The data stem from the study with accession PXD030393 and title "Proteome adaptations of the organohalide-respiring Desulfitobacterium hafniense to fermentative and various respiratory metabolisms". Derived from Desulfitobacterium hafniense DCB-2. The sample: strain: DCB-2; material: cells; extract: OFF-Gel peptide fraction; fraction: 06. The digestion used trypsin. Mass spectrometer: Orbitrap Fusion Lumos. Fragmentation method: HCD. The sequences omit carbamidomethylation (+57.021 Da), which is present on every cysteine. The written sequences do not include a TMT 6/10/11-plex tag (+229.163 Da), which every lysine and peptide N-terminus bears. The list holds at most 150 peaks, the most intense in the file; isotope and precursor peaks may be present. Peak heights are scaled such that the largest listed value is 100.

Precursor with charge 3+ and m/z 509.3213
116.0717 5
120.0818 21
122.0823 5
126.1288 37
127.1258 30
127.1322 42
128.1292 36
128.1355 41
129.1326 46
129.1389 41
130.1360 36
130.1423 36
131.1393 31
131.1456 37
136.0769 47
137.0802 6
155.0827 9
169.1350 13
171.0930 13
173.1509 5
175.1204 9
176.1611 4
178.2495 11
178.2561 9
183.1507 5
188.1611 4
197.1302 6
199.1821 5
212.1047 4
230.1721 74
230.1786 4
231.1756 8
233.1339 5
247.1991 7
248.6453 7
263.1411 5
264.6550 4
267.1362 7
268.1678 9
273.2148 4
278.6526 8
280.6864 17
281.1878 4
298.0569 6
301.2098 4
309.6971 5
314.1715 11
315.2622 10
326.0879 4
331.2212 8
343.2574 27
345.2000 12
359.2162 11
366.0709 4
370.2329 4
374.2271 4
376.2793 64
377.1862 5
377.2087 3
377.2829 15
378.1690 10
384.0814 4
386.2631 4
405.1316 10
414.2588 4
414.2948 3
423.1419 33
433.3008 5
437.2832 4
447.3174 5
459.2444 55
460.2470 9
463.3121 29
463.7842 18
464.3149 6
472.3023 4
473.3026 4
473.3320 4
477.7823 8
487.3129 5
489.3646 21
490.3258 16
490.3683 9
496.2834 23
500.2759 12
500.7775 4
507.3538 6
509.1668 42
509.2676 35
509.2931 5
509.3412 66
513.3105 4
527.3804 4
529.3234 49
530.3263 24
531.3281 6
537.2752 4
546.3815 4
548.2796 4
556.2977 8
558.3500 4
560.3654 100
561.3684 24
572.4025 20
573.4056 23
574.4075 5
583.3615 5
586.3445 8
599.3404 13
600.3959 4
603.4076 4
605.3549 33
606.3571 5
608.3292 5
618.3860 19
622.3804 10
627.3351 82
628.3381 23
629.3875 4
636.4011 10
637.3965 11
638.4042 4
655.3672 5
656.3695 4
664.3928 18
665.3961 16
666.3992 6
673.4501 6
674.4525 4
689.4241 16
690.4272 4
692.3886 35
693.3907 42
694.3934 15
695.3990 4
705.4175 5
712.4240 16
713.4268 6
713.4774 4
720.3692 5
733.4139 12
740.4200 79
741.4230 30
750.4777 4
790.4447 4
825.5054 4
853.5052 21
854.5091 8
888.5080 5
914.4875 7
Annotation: y1 +K = 376.2793 | y2 +S = 463.3121 | y3 +P = 560.3654 | y3++ = 280.6864 | y4 +L = 673.4501 | b1 +D = 345.2000 | b2 +N = 459.2444 | b3 +P = 556.2977 | b4 +A = 627.3351 | b5 +I = 740.4200 | b6 +I = 853.5052 | a4 = 599.3404 | a5 = 712.4240 | a6 = 825.5054 | intact tag = 230.1721 | tag reporter = 126.1288 | tag reporter = 127.1258 | tag reporter = 127.1322 | tag reporter = 128.1292 | tag reporter = 128.1355 | tag reporter = 129.1326 | tag reporter = 129.1389 | tag reporter = 130.1360 | tag reporter = 130.1423 | tag reporter = 131.1393 | tag reporter = 131.1456 | intact tag isotope = 231.1756 | y3++ isotope = 281.1878 | y1 isotope = 377.2829 | b2 isotope = 460.2470 | y2 isotope = 464.3149 | y3 isotope = 561.3684 | b4 isotope = 628.3381 | y4 isotope = 674.4525 | a5 isotope = 713.4268 | b5 isotope = 741.4230 | b6 isotope = 854.5091
Ranked matches:
#1 DNPAIILPSK, probability 0.99
Modifications: only the fixed ones
Molecular formula: C64[13C]8H122N14[15N]2O19
Calculated mass: 1524.9281 Da
Precursor error: +9.1 ppm
Protein: Quaternary amine transport ATP-binding protein (Dhaf_2804, B8FXA9)
Residues: 257-266